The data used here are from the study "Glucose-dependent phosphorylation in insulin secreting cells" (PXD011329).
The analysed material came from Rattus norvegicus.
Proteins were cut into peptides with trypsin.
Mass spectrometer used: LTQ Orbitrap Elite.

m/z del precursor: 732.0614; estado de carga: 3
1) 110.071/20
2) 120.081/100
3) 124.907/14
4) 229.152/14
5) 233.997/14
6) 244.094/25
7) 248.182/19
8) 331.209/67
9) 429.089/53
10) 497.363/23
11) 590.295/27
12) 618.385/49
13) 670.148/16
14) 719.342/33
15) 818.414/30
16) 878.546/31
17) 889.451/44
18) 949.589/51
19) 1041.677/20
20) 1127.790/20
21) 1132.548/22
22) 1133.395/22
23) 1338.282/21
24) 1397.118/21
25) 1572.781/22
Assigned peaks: {"y3 +VGR": 331.209, "y6 +SGD": 590.295, "y7 +E": 719.342, "y8 +V": 818.414, "y9 +A": 889.451, "y11 +NE": 1132.548, "b4": 618.385, "b6 +IF": 878.546, "b7 +A": 949.589, "imm. F": 120.081}
Call: [TMT6plex]-FALGIFAINEAVESGDVGR, good
Modifications: a TMT 6/10/11-plex tag on the N-terminus
Calculated mass: 2193.1633 Da
Precursor mass error: -0.4 ppm
Explained intensity: 58%
Bonds covered: 9 of 18
Protein match: IQ motif containing GTPase activating protein 1 (Iqgap1, A0A8I6AJK7)
Location: 742-760
Measured neutral mass: 2193.162 Da